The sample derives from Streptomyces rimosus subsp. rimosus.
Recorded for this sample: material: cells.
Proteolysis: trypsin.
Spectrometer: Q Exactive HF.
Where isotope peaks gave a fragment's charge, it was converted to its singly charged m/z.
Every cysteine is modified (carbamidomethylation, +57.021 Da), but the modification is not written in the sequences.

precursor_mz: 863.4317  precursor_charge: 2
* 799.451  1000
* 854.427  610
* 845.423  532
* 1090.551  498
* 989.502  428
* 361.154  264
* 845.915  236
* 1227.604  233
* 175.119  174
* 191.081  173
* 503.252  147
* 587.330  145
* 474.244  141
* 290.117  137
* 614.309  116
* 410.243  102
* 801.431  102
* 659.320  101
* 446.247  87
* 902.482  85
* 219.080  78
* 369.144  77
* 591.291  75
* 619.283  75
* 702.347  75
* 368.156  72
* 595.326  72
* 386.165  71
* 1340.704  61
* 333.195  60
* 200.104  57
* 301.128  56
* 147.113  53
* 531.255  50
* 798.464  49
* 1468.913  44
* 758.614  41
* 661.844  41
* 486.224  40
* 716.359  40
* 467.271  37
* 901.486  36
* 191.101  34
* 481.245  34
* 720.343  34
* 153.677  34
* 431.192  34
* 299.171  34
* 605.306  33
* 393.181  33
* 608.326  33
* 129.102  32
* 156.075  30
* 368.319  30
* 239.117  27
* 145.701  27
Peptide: QAADLHTSTVDQAAAAR
Confidence in the match: 0.99
Could also be: -
Formula: C70H116N24O27
Precursor error: +2.7 ppm
Bonds covered: 10 of 16
Protein: 2-aminoadipate transaminase (lysN3, A0ABY3Z9C6)
Location: 268-284
Order not shown by the fragments: Q1-A2, A3-D4, Q12-A16
Fragment annotation: parent-H2O++ = 854.427, y11 = 1090.551, y10 = 989.502, y12 = 1227.604, y1 = 175.119, y6 = 587.330, y12++ = 614.309, y8 = 801.431, y9 = 902.482, b4-NH3 = 369.144, b6-NH3 = 619.283, y7 = 702.347, b4-H2O = 368.156, b4 = 386.165, y13 = 1340.704, b2 = 200.104, y13-H2O++ = 661.844, b5-H2O = 481.245, b7-NH3 = 720.343, y12-H2O++ = 605.306, internal-HT = 239.117